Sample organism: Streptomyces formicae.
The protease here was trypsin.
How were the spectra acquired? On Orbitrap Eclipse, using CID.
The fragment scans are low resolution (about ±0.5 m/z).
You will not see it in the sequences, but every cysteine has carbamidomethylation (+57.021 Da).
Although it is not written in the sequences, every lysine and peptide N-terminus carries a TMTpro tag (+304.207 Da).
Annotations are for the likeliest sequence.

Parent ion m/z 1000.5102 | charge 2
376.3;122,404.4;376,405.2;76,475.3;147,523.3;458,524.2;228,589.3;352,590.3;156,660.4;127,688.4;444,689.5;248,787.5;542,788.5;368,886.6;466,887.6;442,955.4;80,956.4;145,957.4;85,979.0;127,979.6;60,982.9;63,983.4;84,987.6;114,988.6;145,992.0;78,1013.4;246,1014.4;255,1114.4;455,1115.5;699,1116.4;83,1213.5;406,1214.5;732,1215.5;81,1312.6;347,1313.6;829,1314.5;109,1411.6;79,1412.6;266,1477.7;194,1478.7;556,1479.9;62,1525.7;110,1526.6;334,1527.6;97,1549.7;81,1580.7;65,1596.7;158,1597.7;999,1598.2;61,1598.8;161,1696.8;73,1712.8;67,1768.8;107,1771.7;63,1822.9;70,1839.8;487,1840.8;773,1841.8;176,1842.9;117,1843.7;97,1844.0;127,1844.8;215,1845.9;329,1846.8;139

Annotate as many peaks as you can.
376.3: a1
404.4: b1
405.2: b1 M+1
475.3: b2
523.3: y5
589.3: b3
590.3: b3 M+1
660.4: a4
688.4: b4
689.5: b4 M+1
787.5: b5
886.6: b6
956.4: y9
957.4: y9 M+1
987.6: b7
1013.4: y10
1114.4: y11
1213.5: y12
1312.6: y13
1411.6: y14
1477.7: b12
1525.7: y15
1596.7: y16
1768.8: b15

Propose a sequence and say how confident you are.
VANVVVTGGCTDAYGGR, very strong

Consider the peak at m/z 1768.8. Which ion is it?
What appears at m/z 1768.8 is b15, namely the first 15 residues (VANVVVTGGCTDAYG), charge 1+.